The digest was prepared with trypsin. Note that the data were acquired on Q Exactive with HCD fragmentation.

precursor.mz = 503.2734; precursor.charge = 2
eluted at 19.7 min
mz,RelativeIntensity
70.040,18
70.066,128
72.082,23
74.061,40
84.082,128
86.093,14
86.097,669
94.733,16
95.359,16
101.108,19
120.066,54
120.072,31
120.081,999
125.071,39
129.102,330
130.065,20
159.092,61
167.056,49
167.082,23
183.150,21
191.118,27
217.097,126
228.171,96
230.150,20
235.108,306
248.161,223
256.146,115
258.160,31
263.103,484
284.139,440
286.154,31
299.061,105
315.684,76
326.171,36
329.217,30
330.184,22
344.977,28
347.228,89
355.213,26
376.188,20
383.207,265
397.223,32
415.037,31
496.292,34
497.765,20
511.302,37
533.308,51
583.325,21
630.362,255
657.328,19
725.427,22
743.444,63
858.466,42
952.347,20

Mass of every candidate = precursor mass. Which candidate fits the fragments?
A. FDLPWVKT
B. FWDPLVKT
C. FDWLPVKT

Candidate A, FDLPWVKT. In terms of matched b and y ions, the counts are 10 for A, 4 for B and 6 for C.

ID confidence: confident
Fragment matches:
ion	m/z
y1	120.07
y2	248.16
y3	347.23
y4	533.31
y5	630.36
y5 2+	315.68
y6	743.44
y7	858.47
b2	263.10
b3	376.19
y2-H2O	230.15
y3-H2O	329.22
y6-H2O	725.43
a2	235.11
internal VK	228.17
internal PW-CO	256.15
internal WV-CO	258.16
internal PW	284.14
internal WV	286.15
internal DLP	326.17
internal PWV	383.21
internal LPW	397.22
internal LPWV	496.29
internal PWVK	511.30
immonium P	70.07
immonium V	72.08
immonium T	74.06
immonium K-NH3	84.08
immonium L/I	86.10
immonium K	101.11
immonium F	120.08
immonium W	159.09